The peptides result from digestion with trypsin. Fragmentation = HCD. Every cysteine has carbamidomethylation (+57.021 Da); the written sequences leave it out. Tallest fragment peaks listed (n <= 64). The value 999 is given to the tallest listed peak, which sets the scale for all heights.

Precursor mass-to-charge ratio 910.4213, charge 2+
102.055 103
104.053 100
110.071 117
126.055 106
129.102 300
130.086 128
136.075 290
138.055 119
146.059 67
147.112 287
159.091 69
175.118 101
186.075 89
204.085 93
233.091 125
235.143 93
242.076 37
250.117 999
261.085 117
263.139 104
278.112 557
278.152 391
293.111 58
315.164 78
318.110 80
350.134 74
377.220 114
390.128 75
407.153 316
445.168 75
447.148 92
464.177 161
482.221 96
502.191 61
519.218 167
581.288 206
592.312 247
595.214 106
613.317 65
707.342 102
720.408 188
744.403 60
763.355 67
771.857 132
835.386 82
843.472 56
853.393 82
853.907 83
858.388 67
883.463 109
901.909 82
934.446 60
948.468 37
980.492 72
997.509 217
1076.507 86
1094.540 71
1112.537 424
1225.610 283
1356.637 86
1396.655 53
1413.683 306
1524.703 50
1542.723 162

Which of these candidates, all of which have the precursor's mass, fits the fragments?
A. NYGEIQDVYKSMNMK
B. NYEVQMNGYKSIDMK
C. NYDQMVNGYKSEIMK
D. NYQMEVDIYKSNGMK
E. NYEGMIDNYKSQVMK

Result: E, NYEGMIDNYKSQVMK. Matched fragment ions of the b and y series: 7 for A, 9 for B, 6 for C, 6 for D and 19 for E.

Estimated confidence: very strong, 99%
Assigned peaks: 102.055 (imm(E)), 104.053 (imm(M)), 129.102 (y1-H2O), 130.086 (y1-NH3), 136.075 (imm(Y)), 147.112 (y1), 250.117 (a2), 261.085 (b2-NH3), 278.112 (b2), 278.152 (y2), 293.111 (int YE), 315.164 (int SQV), 318.110 (int EGM), 350.134 (int YEG), 377.220 (y3), 390.128 (b3-NH3), 407.153 (b3), 447.148 (b4-NH3), 464.177 (b4), 592.312 (y5), 595.214 (b5), 613.317 (y10++), 707.342 (y12++), 720.408 (y6), 763.355 (y13-NH3++), 771.857 (b13++), 853.393 (y14++), 883.463 (y7), 901.909 (precursor-NH3++), 980.492 (y8-NH3), 997.509 (y8), 1094.540 (y9-H2O), 1112.537 (y9), 1225.610 (y10), 1396.655 (y12-NH3), 1413.683 (y12), 1542.723 (y13)